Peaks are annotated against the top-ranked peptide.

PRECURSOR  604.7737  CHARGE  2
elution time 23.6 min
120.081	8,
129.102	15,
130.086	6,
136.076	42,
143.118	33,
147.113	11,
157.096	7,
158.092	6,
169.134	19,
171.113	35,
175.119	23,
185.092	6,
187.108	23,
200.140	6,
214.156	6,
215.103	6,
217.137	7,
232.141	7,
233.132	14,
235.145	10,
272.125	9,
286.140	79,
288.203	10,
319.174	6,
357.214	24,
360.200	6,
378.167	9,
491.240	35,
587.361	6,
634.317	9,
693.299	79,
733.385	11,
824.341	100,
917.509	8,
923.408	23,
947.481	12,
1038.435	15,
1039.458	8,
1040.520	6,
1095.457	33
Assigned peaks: [(175.119, "y1"), (232.141, "y2"), (360.200, "y3"), (491.240, "y4"), (693.299, "y6"), (824.341, "y7"), (923.408, "y8"), (1038.435, "y9"), (1095.457, "y10"), (171.113, "b2"), (286.140, "b3"), (158.092, "y1-NH3"), (143.118, "a2"), (187.108, "DV-CO internal"), (215.103, "DV internal"), (272.125, "GDV internal")]
Top hit: LGDVMSDMQGR
P(correct): 0.99
Mods: none | Chemical formula: C47H81N15O18S2 | Monoisotopic mass: 1207.5325 Da | Mass error: +0.3 ppm | Share of listed intensity explained: 66% | Cleavages seen: 9 of 10 | Observed mass: 1207.533 Da | Order taken from the database: S6-D7

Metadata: Cleaved with trypsin. The measurements used Q Exactive HF as the mass spectrometer and HCD for fragmentation.